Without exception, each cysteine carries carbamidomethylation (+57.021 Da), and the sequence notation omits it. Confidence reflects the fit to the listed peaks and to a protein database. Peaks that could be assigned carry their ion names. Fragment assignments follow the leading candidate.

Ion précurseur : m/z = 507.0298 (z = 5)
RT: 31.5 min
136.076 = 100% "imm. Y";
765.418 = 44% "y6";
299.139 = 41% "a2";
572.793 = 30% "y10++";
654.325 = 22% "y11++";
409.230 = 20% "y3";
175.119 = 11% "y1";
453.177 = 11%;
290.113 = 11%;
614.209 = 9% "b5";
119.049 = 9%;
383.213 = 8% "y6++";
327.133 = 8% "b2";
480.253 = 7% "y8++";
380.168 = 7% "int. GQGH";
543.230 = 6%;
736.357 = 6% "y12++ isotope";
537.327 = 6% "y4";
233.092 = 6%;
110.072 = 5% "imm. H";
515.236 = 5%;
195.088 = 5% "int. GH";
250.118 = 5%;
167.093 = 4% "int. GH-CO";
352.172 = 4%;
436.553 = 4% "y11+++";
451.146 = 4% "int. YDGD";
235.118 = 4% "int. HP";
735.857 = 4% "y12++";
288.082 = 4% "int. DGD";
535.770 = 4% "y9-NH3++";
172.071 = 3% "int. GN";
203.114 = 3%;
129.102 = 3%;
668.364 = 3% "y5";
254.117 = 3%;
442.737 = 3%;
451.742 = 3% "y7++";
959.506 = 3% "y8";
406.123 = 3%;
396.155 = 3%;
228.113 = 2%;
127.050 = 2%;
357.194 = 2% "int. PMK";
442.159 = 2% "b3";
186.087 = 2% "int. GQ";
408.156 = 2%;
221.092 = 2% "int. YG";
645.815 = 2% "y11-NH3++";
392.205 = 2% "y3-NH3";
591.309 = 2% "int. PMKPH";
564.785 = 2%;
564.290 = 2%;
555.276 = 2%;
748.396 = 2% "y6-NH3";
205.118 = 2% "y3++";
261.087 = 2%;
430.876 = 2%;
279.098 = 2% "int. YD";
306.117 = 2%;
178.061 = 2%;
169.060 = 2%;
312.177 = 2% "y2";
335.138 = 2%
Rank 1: YYDGDIGNYYYGQGHPMKPHR (99%)
Formula: C115H155N31O33S
Calculated mass: 2530.1124 Da
Bond coverage: 14 of 20

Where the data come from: Sampled organism(s): Homo sapiens. Ions fragmented via HCD.